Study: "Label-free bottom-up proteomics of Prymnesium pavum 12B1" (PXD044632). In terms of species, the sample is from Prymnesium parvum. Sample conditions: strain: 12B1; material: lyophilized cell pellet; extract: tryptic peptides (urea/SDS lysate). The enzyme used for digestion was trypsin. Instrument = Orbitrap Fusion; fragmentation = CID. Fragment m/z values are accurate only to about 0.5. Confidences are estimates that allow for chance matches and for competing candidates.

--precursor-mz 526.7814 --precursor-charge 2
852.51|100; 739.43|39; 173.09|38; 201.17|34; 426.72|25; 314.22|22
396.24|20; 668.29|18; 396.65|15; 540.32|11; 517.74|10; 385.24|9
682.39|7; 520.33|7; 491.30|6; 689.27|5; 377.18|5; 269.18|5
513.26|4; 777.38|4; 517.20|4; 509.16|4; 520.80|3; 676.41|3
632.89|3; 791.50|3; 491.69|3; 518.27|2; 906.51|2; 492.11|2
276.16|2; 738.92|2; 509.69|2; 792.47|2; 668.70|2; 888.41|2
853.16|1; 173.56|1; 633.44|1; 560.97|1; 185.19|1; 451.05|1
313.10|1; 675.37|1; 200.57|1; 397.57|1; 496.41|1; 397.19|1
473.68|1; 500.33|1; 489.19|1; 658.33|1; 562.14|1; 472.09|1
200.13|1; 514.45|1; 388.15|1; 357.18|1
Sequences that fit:
  SILAQYTEK, firm
Mods: none
Formula: C47H77N11O16
Calculated mass: 1051.5550 Da
Matched intensity: 73%
Cleavages seen: 7 of 8
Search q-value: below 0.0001
Protein: 2-oxoglutarate dehydrogenase, mitochondrial (AB1Y20_005154, A0AB34J521)
Location: 642-650
Neutral mass: 1051.548 Da
Residues whose order the peaks leave open: S1-I2
Identified fragments: 852.51 [y7]; 739.43 [y6]; 173.09 [a2]; 201.17 [b2]; 426.72 [y7++]; 314.22 [b3]; 668.29 [y5]; 540.32 [y4]; 517.74 [parent-H2O++]; 385.24 [b4]; 377.18 [y3]; 513.26 [b5]; 777.38 [b7]; 676.41 [b6]; 906.51 [b8]; 276.16 [y2]; 514.45 [b5 isotope]